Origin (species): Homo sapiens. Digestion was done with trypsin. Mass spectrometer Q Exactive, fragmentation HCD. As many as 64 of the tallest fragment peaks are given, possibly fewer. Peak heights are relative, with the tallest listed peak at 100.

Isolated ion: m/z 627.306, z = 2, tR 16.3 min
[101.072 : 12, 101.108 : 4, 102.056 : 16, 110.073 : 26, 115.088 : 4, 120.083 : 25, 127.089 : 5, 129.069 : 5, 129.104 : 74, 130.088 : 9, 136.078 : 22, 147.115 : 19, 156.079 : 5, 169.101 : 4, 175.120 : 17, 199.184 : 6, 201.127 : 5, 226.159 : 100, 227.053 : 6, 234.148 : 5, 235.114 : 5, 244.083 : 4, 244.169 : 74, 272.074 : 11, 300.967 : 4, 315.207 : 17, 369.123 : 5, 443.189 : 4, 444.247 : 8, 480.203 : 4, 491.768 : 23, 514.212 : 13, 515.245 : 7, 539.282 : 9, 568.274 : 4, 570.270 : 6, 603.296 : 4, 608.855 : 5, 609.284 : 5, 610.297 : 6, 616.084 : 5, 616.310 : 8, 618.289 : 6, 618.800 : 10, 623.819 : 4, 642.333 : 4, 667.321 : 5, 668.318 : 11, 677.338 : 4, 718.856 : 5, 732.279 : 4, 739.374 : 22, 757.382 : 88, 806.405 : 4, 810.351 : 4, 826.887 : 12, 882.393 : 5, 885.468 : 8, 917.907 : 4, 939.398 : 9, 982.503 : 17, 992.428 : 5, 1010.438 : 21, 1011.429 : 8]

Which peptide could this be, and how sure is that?
C(cam)Q(-nh3)PKPSEEAPK
Confidence in the match: highly likely, 90%

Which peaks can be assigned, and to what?
226.159 y2-H2O
757.382 y7
244.169 y2
129.104 y1-H2O
491.768 y9 2+
739.374 y7-H2O
1010.438 b9
147.115 y1
315.207 y3
102.056 immonium E
272.074 b2
618.800 p-NH3 2+
939.398 b8
130.088 y1-NH3
885.468 y8
444.247 y4
618.289 p-H2O 2+
992.428 b9-H2O
369.123 b3
810.351 b7
480.203 b4-NH3
101.108 immonium K

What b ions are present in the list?
b2, b3, b7, b8 and b9.

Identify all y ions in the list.
y1, y2, y3, y4, y7, y8 and y9.

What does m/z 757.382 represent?
Ion: y7. m/z: 757.382. Corresponds to the last 7 residues (PSEEAPK), charge 1+.

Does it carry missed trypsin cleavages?
No site was missed.